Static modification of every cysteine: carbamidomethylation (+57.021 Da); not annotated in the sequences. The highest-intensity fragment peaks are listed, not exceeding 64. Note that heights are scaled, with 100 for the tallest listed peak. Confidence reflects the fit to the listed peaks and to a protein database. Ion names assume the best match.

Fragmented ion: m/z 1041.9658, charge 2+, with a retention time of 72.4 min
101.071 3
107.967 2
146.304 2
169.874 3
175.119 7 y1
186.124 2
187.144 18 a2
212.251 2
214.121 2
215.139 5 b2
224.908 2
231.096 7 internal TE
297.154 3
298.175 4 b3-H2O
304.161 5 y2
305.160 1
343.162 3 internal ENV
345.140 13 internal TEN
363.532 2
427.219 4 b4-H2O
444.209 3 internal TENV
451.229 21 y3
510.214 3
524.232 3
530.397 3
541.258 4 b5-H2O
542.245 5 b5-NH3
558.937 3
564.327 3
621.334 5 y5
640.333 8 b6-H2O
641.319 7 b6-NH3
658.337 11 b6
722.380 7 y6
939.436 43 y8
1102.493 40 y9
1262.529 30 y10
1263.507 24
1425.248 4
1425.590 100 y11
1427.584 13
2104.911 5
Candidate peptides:
1. TLTENVYCYGCTGIFER, firm, 99%
PTMs: only the fixed ones; Chemical formula: C90H135N23O30S2; Calculated monoisotopic mass: 2081.9187 Da; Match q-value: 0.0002; Measured neutral mass: 2081.917 Da; Order not fixed by the main ion series: T1-L2, T3-V6, G10-C11, G13-I14

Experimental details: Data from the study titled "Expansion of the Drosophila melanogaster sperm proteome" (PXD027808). Organism(s): Drosophila melanogaster. Sample details: strain: w1118; material: sperm from seminal vesicles; time: 7 days old; medium: cornmeal medium. The digestion used trypsin. Instrument | Q Exactive.